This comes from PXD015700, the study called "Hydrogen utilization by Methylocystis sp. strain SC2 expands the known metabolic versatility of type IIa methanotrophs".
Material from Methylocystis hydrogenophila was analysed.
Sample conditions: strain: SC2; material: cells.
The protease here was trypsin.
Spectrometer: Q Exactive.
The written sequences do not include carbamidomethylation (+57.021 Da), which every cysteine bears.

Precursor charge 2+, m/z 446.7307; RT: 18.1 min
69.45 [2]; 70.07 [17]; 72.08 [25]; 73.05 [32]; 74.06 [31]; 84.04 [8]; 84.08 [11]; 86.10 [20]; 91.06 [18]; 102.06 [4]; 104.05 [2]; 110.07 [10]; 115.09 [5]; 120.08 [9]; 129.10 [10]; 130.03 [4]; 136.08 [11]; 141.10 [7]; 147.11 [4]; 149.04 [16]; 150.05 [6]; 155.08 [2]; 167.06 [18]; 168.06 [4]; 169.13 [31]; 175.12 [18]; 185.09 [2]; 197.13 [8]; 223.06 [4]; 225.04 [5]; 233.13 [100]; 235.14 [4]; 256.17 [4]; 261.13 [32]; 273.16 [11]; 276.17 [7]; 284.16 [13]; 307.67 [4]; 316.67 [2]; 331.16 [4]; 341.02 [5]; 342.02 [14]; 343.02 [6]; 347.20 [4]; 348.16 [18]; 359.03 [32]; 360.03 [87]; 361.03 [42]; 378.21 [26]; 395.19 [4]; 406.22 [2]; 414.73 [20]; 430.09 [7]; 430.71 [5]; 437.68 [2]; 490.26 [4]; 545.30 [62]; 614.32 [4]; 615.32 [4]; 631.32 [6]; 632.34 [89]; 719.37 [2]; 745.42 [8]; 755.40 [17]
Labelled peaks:
175.12	y1 +R
276.17	y2 +T
347.20	y3 +A
545.30	y5 +PT
273.16	y5^2+
632.34	y6 +S
316.67	y6^2+
745.42	y7 +I
261.13	b2 +M[Oxidation]I
348.16	b3 +S
614.32	y6-H2O
307.67	y6-H2O^2+
197.13	b2-CH4SO
284.16	b3-CH4SO
233.13	a2
414.73	p-CH4SO^2+
185.09	int(SP)
70.07	imm. P
74.06	imm. T
86.10	imm. L/I
104.05	imm. M
What it could be:
1. M[Oxidation]ISPTATR (99%)
Modifications: oxidation on M1; Mass error: -1.7 ppm; Intensity explained: 48%; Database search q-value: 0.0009; Measured neutral mass: 891.447 Da; Residues whose order the peaks leave open: P4-T5